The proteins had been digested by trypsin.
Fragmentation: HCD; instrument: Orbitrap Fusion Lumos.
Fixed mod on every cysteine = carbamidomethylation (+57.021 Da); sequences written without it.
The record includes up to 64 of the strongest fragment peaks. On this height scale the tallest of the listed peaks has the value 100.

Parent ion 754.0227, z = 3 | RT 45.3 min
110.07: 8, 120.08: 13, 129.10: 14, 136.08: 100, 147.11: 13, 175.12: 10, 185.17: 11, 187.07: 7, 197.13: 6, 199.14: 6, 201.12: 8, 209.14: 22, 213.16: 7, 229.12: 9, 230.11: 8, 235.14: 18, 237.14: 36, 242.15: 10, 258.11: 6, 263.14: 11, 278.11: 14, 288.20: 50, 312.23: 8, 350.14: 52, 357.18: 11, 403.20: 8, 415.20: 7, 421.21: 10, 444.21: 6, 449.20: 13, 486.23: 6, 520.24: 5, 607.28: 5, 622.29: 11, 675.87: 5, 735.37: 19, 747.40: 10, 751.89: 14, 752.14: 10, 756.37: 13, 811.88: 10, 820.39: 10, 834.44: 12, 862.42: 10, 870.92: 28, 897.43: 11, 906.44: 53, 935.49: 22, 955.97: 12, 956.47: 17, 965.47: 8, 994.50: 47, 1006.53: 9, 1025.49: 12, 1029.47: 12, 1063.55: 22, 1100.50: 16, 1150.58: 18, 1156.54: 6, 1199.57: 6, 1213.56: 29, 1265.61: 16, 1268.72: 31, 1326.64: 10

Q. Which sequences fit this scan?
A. ADYVATQNALGMYDSEKDIR, 0.99

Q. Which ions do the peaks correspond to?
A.
m/z 136.08: Imm-Y
m/z 175.12: y1
m/z 187.07: b2
m/z 201.12: int DI-CO
m/z 229.12: int DI
m/z 230.11: int TQ
m/z 235.14: int YV-CO
m/z 242.15: int ALG
m/z 263.14: int YV
m/z 288.20: y2
m/z 350.14: b3
m/z 415.20: int ATQN
m/z 421.21: a4
m/z 449.20: b4
m/z 520.24: b5
m/z 607.28: y10(2+)
m/z 747.40: y6
m/z 756.37: y13(2+)
m/z 811.88: y14-NH3(2+)
m/z 820.39: y14(2+)
m/z 862.42: y7
m/z 870.92: y15(2+)
m/z 897.43: y16-H2O(2+)
m/z 906.44: y16(2+)
m/z 955.97: y17(2+)
m/z 956.47: y17(2+) isotope
m/z 1025.49: y8
m/z 1156.54: y9
m/z 1213.56: y10
m/z 1326.64: y11